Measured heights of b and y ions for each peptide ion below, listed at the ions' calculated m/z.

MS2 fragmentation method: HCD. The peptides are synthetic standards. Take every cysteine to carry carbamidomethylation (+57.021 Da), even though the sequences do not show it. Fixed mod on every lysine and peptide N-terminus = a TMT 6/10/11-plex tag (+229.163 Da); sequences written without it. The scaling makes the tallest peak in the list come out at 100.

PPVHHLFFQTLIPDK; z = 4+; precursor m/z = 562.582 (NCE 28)
294.681	50	y3^2+
351.223	3	y4^2+
376.276	38	y1
399.235	6	b5^2+
444.919	3	b9^3+
455.777	11	b6^2+
478.601	5	b10^3+
491.303	20	y2
523.344	2	b3
529.311	18	b7^2+
588.355	100	y3
602.845	16	b8^2+
660.403	6	b4
666.874	21	b9^2+
701.440	6	y4
717.398	22	b10^2+
773.940	9	b11^2+
797.462	4	b5
830.482	2	b12^2+
910.546	5	b6
1057.615	2	b7

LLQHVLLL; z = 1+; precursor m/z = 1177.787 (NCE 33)
343.254	21	b1
456.338	31	b2
584.397	70	b3
594.397	6	y5
721.456	100	b4
722.456	2	y6
820.524	90	b5
835.540	2	y7
933.608	66	b6
1046.692	31	b7

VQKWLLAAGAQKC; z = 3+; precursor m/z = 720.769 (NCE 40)
179.048	5	y1
329.239	26	b1
407.781	37	b3^2+
457.297	17	b2
500.821	81	b4^2+
536.306	30	y2
557.363	100	b5^2+
613.905	63	b6^2+
649.423	39	b7^2+
664.365	15	y3
684.942	13	b8^2+
713.453	17	b9^2+
735.402	10	y4
748.971	9	b10^2+
792.424	36	y5
813.001	4	b11^2+
814.555	9	b3
852.505	2	y11^2+
863.461	31	y6
916.534	7	y12^2+
934.498	33	y7
1000.634	7	b4
1047.582	17	y8
1113.719	7	b5
1160.666	7	y9
1226.802	4	b6
1297.840	4	b7
1346.745	3	y10
1368.877	2	b8

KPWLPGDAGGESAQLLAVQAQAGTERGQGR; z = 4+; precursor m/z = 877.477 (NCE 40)
175.119	19	y1
232.140	6	y2
287.164	2	y5^2+
294.218	17	b1^2+
342.744	8	b2^2+
360.199	3	y3
417.220	17	y4
430.720	3	y8^2+
435.784	100	b3^2+
466.239	3	y9^2+
492.326	70	b4^2+
540.852	2	b5^2+
565.787	5	y11^2+
569.363	6	b6^2+
573.322	9	y5
587.428	63	b1
626.876	58	b7^2+
629.816	8	y12^2+
662.395	8	b8^2+
679.350	11	y13^2+
690.906	15	b9^2+
702.364	2	y6
714.869	23	y14^2+
719.416	18	b10^2+
771.411	25	y15^2+
783.938	29	b11^2+
827.454	19	b12^2+
827.953	29	y16^2+
842.088	5	y26^3+
860.433	7	y8
862.972	17	b13^2+
870.560	29	b3
891.982	14	y17^2+
927.002	30	b14^2+
927.501	35	y18^2+
931.470	5	y9
971.017	28	y19^2+
983.644	26	b4
1035.538	6	y20^2+
1059.529	6	y10
1064.049	11	y21^2+
1092.559	33	y22^2+
1128.078	68	y23^2+
1130.566	5	y11
1185.591	10	y24^2+
1214.102	18	y25^2+
1258.625	8	y12
1262.629	74	y26^2+
1319.171	7	y27^2+
1357.693	3	y13
1428.730	4	y14
1460.737	11	y29^2+

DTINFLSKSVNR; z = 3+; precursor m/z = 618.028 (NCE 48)
175.119	69	y1
289.162	13	y2
345.197	83	b1
388.230	8	y3
416.764	2	y5^2+
446.245	100	b2
475.262	19	y4
516.822	3	y7^2+
559.329	50	b3
590.356	4	y8^2+
647.377	3	y9^2+
673.372	91	b4
703.919	3	y10^2+
820.440	30	b5
919.552	11	y6
933.524	10	b6
1020.556	4	b7
1032.636	5	y7
1179.705	4	y8
1293.748	5	y9

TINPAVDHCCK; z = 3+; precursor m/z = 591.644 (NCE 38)
331.218	15	b1
348.672	4	y3^2+
376.276	18	y1
417.202	25	y4^2+
444.302	17	b2
474.715	8	y5^2+
524.249	5	y6^2+
536.306	43	y2
539.298	4	b8^2+
558.345	100	b3
608.294	13	y8^2+
655.398	5	b4
696.337	61	y3
726.435	26	b5
825.503	9	b6
833.396	15	y4
940.530	39	b7
948.423	18	y5
1047.491	5	y6

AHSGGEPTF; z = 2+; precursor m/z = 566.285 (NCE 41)
166.086	22	y1
267.134	45	y2
291.664	34	b4^2+
301.207	61	b1
320.174	67	b5^2+
364.187	20	y3
384.696	45	b6^2+
433.222	22	b7^2+
438.266	79	b2
525.298	40	b3
582.320	39	b4
639.341	80	b5
768.384	100	b6